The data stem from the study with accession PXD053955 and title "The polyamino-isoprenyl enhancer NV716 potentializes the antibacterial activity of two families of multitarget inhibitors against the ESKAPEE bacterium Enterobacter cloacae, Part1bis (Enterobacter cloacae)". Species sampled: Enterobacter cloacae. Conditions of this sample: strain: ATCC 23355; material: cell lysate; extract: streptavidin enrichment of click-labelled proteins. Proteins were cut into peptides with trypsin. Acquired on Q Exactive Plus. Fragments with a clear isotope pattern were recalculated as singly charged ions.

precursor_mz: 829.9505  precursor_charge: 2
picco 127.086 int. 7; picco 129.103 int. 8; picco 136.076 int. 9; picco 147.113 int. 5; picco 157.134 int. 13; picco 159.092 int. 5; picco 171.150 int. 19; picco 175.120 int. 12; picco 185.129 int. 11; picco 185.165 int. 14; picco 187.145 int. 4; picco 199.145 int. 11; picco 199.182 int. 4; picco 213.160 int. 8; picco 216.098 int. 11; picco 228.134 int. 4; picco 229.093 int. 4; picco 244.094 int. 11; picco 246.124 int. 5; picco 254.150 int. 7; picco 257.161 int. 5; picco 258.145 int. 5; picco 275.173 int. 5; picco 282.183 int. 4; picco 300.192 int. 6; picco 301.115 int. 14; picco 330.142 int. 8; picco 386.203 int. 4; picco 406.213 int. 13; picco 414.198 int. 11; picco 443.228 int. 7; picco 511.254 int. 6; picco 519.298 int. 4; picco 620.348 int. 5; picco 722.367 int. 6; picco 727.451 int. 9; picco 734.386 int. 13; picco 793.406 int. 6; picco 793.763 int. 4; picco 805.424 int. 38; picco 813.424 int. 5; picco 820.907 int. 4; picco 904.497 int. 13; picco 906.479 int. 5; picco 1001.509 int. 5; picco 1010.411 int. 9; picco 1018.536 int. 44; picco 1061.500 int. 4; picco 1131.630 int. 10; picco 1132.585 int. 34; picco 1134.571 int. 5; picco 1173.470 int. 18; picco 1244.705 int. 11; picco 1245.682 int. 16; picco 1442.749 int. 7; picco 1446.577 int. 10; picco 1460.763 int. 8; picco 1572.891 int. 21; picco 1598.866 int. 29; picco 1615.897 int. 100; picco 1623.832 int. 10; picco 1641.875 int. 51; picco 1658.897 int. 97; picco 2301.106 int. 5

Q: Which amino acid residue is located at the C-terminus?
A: K, lysine.

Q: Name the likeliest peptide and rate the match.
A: VVTNNLNVANTLMQK [secure]

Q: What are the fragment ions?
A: 129.103 = y1-H2O, 147.113 = y1, 171.150 = a2, 199.145 = b2, 257.161 = y2-H2O, 258.145 = y2-NH3, 275.173 = y2, 282.183 = b3-H2O, 300.192 = b3, 330.142 = internal-TNN, 386.203 = internal-VANT, 406.213 = y3, 443.228 = internal-TNNL, 511.254 = b5-NH3, 519.298 = y4, 620.348 = y5, 722.367 = y13-NH3++, 734.386 = y6, 805.424 = y7, 904.497 = y8, 1001.509 = y9-NH3, 1018.536 = y9, 1131.630 = y10, 1245.682 = y11, 1442.749 = y13-H2O, 1460.763 = y13, 1658.897 = p

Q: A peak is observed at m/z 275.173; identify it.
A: m/z 275.173, ion y2, the last 2 residues (QK), charge 1+.

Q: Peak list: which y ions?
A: y1, y2, y3, y4, y5, y6, y7, y8, y9, y10, y11 and y13.

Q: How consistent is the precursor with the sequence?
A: m/z calculated: 829.9483. Resulting error: +2.6 ppm.

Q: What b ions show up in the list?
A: b2 and b3.